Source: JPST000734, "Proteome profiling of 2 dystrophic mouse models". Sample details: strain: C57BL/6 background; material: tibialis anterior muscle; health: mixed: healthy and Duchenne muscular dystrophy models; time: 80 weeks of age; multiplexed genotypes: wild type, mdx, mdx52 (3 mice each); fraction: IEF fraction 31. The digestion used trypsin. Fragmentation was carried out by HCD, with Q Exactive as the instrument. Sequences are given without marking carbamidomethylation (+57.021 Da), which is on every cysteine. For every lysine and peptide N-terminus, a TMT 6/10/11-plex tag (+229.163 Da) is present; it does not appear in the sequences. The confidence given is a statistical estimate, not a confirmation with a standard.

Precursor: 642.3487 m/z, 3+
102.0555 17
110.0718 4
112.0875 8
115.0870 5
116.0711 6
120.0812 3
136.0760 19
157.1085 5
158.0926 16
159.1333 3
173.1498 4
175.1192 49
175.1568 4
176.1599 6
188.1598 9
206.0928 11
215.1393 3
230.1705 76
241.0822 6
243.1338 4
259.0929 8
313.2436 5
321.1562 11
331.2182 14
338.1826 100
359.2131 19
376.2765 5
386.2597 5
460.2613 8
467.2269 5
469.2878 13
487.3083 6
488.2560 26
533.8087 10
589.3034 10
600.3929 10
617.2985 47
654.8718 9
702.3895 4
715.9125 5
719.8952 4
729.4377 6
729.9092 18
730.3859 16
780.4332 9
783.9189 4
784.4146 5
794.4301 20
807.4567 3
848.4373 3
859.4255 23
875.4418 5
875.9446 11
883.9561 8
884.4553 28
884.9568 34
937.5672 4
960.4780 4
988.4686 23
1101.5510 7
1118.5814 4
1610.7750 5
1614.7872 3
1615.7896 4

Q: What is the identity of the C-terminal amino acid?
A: Arginine, symbol R.

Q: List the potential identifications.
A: EEELEELKEYR
Probability correct: 0.99

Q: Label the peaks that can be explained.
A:
m/z 102.06: imm. E
m/z 112.09: imm. R-NH3
m/z 136.08: imm. Y
m/z 157.11: y1-H2O+
m/z 158.09: y1-NH3+
m/z 175.12: y1+
m/z 215.14: internal EL-CO
m/z 230.17: whole tag
m/z 241.08: internal EE-H2O
m/z 243.13: internal EL
m/z 259.09: internal EE
m/z 321.16: y2-NH3+
m/z 331.22: a1+
m/z 338.18: y2+
m/z 359.21: b1+
m/z 460.26: a2+
m/z 467.23: y3+
m/z 469.29: y5++
m/z 487.31: internal KE
m/z 488.26: b2+
m/z 533.81: y6++
m/z 589.30: a3+
m/z 600.39: internal ELK
m/z 617.30: b3+
m/z 654.87: y8++
m/z 702.39: a4+
m/z 729.44: internal EELK
m/z 729.91: b8++
m/z 730.39: b4+
m/z 783.92: y10++
m/z 784.41: y10++ iso1
m/z 794.43: b9++
m/z 807.46: y4-NH3+
m/z 859.43: b5+
m/z 937.57: y5+
m/z 960.48: a6+
m/z 988.47: b6+
m/z 1101.55: b7+

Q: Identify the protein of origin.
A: PSME3-interacting protein (Psme3ip1, Q91WE2), residues 106 to 116.